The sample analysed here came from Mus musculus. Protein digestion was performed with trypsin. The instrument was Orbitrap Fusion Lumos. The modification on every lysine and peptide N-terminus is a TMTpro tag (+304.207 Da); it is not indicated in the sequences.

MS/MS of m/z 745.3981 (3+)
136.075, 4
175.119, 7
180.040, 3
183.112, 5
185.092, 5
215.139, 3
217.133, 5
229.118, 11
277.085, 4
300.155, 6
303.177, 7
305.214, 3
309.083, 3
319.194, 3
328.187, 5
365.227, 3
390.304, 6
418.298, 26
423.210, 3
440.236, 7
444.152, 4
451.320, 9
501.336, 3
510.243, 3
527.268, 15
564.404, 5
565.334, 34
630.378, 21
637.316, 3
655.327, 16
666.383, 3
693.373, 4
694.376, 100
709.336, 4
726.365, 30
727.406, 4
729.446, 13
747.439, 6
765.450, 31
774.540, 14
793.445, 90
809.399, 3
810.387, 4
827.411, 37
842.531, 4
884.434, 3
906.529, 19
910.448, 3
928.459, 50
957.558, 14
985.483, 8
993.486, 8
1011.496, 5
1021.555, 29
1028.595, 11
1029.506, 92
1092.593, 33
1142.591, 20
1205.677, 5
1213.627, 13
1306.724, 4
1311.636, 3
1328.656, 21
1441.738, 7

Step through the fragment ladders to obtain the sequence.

Charge 3+ and m/z 745.3981 put the neutral mass of the precursor at 2233.172 Da.

y fragments, read from the C-terminus, starting with one water and one proton (19.018):
y1 175.119: +156.101 = R
y2 303.177: +128.058 = Q
y3 440.236: +137.059 = H
y4 527.268: +87.032 = S
y5 655.327: +128.059 = Q
y6 726.365: +71.038 = A
y7 827.411: +101.046 = T
y8 928.459: +101.048 = T
y9 1029.506: +101.047 = T
y10 1142.591: +113.085 = L/I
y11 1213.627: +71.036 = A
y12 1328.656: +115.029 = D
y13 1441.738: +113.082 = L/I
Taking the last y ion from MH+ leaves 792.44 = a gap, not read here

b series | from N-terminus | start H+ (1.007):
b1 418.298: +417.291 = L/I with the terminal +304.21
b2 565.334: +147.036 = M(+15.99)
b3 694.376: +129.042 = E
b4 793.445: +99.069 = V
b5 906.529: +113.084 = L/I
b6 1021.555: +115.026 = D
b7 1092.593: +71.038 = A
b8 1205.677: +113.084 = L/I
b9 1306.724: +101.047 = T

Matched to IM(+15.99)EVIDAITTTAQSHQR, 2233.170 Da calc. Caveat: nothing in these steps tells L from I.

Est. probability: 0.99
Fragment matches:
y1: 175.119
internal-IT: 215.139
internal-EV: 229.118
internal-M(+15.99)E: 277.085
internal-IDA: 300.155
y2: 303.177
tag ion: 305.214
internal-VID: 328.187
a1: 390.304
b1: 418.298
y3-NH3: 423.210
y3: 440.236
b2-CH4SO: 501.336
y4-NH3: 510.243
y4: 527.268
b2: 565.334
b3-CH4SO: 630.378
y5-H2O: 637.316
y5: 655.327
a3: 666.383
b3: 694.376
y6-NH3: 709.336
y6: 726.365
b4-CH4SO: 729.446
a4: 765.450
b4: 793.445
y7-H2O: 809.399
y7-NH3: 810.387
y7: 827.411
b5-CH4SO: 842.531
b5: 906.529
y8-H2O: 910.448
y8: 928.459
b6-CH4SO: 957.558
y9-H2O: 1011.496
b6: 1021.555
b7-CH4SO: 1028.595
y9: 1029.506
b7: 1092.593
y10: 1142.591
b8: 1205.677
y11: 1213.627
b9: 1306.724
y12-NH3: 1311.636
y12: 1328.656
y13: 1441.738